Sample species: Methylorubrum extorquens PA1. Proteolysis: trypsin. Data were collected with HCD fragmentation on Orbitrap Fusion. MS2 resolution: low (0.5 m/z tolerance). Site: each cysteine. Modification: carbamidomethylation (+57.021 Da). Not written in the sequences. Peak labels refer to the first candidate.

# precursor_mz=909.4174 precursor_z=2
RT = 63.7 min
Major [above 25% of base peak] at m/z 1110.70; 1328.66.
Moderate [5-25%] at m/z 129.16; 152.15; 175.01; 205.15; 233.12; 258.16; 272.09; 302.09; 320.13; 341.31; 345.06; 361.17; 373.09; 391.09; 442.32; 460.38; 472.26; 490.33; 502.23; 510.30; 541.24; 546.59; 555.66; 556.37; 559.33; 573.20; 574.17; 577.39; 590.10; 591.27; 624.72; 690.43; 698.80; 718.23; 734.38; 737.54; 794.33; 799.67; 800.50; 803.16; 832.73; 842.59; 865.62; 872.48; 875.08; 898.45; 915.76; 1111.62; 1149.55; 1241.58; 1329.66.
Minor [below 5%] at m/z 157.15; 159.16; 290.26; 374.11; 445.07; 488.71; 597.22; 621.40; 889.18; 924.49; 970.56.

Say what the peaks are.
- 175.01: y1
- 510.30: y4
- 799.67: y6
- 1110.70: y9
- 555.66: y9²⁺
- 1241.58: y10
- 1328.66: y11
- 233.12: b2
- 320.13: b3
- 391.09: b4
- 490.33: b5
- 577.39: b6
- 157.15: y1-H2O
- 302.09: b3-H2O
- 373.09: b4-H2O
- 472.26: b5-H2O
- 559.33: b6-H2O
- 690.43: b7-H2O
- 205.15: a2
- 374.11: b4-H2O+i
- 1111.62: y9+i
- 1329.66: y11+i

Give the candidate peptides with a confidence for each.
TMSAVSMPTICETYAR (confident, 99%)

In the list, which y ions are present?
y1, y4, y6, y9, y10 and y11.

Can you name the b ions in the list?
b2, b3, b4, b5 and b6.

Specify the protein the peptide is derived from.
Uridylate kinase (pyrH, A0A2N9AT17), residues 103 to 118.